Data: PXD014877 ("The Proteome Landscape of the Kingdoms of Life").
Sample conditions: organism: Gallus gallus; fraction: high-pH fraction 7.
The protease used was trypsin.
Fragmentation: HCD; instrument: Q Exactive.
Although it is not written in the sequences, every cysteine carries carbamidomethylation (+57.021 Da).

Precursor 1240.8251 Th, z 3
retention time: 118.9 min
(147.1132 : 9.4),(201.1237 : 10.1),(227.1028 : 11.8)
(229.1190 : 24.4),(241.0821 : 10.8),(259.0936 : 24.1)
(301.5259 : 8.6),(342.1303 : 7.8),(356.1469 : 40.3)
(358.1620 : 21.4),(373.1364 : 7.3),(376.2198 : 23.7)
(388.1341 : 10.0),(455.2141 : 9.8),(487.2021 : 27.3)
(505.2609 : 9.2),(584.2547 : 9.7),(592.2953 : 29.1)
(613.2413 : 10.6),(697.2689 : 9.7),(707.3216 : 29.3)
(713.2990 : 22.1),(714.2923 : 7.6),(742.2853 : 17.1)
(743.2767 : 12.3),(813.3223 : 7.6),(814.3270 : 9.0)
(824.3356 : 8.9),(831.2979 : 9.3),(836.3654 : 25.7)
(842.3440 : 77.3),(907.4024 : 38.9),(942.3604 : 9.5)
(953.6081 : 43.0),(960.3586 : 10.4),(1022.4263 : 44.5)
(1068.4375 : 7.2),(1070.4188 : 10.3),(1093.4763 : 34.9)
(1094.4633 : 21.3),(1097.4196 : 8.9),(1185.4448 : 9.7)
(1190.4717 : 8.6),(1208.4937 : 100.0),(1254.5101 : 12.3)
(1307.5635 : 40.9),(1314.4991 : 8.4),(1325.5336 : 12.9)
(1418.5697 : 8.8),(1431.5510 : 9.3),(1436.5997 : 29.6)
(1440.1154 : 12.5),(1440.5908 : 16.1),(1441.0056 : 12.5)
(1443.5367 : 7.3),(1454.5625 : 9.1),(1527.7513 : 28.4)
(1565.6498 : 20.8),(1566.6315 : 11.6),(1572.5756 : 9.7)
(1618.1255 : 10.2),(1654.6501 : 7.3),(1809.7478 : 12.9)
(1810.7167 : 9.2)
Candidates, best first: {"VEEEPEEPEDAAEEAEQDEEEVDADAEDSETQK": "confident"}
Modified residues: none; Precursor error: -2.1 ppm; Intensity explained: 69%; Backbone bonds with an ion: 23 of 32; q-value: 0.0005
Peaks accounted for:
y1: 147.1132
a2: 201.1237
int EP: 227.1028
b2: 229.1190
int EE-H2O: 241.0821
int EE: 259.0936
int PED: 342.1303
int EEP: 356.1469
b3: 358.1620
int EQD: 373.1364
y3: 376.2198
int EEE: 388.1341
b4: 487.2021
y4: 505.2609
b5: 584.2547
y5: 592.2953
int PEEPED: 697.2689
y6: 707.3216
b6: 713.2990
b7-H2O: 824.3356
y7: 836.3654
b7: 842.3440
y8: 907.4024
y9: 1022.4263
b9: 1068.4375
y10: 1093.4763
y11: 1208.4937
b11: 1254.5101
y12: 1307.5635
b12: 1325.5336
y26-NH3²⁺: 1431.5510
y13: 1436.5997
y14: 1565.6498
b15: 1654.6501